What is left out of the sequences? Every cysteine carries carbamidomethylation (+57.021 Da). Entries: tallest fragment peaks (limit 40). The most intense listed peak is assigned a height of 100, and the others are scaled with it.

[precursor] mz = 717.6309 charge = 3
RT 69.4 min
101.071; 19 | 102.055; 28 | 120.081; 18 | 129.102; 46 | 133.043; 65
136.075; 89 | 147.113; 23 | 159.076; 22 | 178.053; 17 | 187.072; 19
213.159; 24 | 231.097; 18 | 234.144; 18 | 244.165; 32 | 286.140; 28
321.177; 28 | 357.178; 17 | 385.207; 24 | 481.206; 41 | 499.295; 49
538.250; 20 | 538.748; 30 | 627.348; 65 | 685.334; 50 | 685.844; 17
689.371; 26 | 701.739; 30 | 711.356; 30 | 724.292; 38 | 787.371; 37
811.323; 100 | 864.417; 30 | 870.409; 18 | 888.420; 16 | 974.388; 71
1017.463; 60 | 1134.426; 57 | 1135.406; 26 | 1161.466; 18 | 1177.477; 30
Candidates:
- DERLLCTECYSNECSSK, firm
PTMs: only the fixed ones
Chemical formula: C84H135N25O35S3
Monoisotopic mass: 2149.8715 Da
Mass error: -0.3 ppm
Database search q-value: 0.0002
Protein: Four and a half LIM domains protein 5 (FHL5, Q5TD97)
Residues the ladder does not order: D1-L5, N12-E13
Fragment matches:
811.323,y(7)
136.075,imm Y
974.388,y(8)
627.348,b(5)
133.043,imm C(cam)
1017.463,b(8)
1134.426,y(9)
129.102,y(1)-H2O
481.206,y(4)
724.292,y(6)
787.371,b(6)
102.055,imm E
321.177,y(3)
147.113,y(1)
870.409,b(7)-H2O
234.144,y(2)
231.097,internal TE
888.420,b(7)

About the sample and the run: Species: Homo sapiens. Sample details: material: brain; extract: sarkosyl-insoluble fraction; method: label-free LC-MS/MS, Q Exactive Plus. The proteins were cleaved with trypsin. MS/MS fragmentation: HCD.